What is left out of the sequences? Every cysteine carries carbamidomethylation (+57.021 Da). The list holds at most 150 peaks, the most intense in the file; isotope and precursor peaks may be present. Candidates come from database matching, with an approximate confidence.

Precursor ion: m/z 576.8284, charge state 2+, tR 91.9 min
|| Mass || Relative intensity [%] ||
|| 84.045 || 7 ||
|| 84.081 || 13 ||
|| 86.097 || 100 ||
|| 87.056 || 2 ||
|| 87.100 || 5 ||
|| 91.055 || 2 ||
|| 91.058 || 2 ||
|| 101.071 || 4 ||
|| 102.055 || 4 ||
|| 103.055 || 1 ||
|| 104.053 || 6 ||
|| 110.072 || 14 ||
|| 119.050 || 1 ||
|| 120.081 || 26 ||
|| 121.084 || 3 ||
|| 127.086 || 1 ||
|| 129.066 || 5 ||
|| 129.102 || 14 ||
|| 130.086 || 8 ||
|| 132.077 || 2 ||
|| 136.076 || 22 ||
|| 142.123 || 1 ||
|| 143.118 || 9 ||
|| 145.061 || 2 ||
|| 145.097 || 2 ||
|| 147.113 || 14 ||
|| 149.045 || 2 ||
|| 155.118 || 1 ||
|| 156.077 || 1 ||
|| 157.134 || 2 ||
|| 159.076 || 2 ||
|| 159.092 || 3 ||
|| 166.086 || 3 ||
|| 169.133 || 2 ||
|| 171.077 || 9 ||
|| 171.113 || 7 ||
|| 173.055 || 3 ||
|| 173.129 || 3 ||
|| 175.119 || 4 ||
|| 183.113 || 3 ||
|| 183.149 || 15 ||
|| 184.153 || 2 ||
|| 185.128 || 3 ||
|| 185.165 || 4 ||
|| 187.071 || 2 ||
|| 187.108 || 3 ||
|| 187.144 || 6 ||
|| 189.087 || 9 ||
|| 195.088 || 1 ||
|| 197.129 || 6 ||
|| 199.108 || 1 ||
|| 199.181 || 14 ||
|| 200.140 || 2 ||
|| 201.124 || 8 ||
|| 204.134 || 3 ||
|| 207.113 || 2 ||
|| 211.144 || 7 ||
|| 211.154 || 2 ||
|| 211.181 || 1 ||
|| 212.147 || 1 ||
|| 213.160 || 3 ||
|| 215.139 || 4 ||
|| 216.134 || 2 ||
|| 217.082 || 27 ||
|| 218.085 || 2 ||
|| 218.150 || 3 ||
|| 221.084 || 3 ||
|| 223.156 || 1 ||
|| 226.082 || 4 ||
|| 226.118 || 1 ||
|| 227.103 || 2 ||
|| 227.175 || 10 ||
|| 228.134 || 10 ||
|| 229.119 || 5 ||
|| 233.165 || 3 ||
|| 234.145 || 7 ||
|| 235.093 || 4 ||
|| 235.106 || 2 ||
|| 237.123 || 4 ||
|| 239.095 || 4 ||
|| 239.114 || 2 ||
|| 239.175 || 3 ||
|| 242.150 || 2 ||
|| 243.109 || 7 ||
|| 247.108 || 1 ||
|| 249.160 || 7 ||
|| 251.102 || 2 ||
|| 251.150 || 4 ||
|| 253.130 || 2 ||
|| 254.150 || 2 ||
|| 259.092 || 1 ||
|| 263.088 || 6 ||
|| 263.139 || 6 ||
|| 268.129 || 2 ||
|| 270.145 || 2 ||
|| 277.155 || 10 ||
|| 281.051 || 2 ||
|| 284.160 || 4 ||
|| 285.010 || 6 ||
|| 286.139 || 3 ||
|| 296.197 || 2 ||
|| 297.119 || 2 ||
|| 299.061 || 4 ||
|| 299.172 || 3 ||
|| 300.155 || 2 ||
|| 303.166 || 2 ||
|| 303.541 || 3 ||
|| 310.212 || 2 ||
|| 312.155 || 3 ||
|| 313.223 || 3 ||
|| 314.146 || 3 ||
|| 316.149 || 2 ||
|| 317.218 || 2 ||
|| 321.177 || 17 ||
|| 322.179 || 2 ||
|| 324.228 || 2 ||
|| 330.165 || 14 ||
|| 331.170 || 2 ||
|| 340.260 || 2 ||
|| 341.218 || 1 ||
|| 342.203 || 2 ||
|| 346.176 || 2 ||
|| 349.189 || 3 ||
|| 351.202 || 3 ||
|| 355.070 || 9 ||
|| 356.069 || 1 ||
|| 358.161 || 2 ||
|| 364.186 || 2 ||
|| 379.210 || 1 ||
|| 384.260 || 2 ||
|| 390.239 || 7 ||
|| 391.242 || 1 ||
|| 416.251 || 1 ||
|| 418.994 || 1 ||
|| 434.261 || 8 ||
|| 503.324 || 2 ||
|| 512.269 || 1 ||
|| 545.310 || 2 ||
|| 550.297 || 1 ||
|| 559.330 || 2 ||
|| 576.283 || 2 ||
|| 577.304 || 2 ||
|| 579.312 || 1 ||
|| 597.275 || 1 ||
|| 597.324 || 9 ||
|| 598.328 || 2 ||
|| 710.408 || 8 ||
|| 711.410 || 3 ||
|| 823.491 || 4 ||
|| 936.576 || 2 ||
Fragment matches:
86.097  imm L/I
217.082  b2
136.076  imm Y
321.177  y3
129.102  y1-H2O
330.165  b3
147.113  y1
84.081  imm K-NH3
189.087  a2
597.324  y5
710.408  y6
130.086  y1-NH3
434.261  y4
234.145  y2
390.239  int(LIY)
87.100  imm L/I iso1
823.491  y7
312.155  b3-H2O
711.410  y6 iso1
303.166  y3-H2O
598.328  y5 iso1
364.186  int(YLS)
936.576  y8
218.085  b2 iso1
340.260  int(LLI)
342.203  int(DLL)
331.170  b3 iso1
346.176  int(YLS-H2O)
322.179  y3 iso1
216.134  y2-H2O
503.324  int(LLIY)
391.242  int(LIY) iso1
579.312  y5-H2O
416.251  y4-H2O
Best hit: TDLLIYLSSK, probability 99%
Precursor error: -1.3 ppm
Explained intensity: 43%
Bonds covered: 8 of 9

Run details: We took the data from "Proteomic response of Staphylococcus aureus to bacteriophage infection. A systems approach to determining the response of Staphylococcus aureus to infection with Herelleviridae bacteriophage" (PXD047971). The sample was prepared from Staphylococcus aureus. Sample conditions: strain: SA191REV (sequence type 239); material: cells; medium: LB. Peptides were generated by digestion with trypsin. Spectrometer: Q Exactive HF.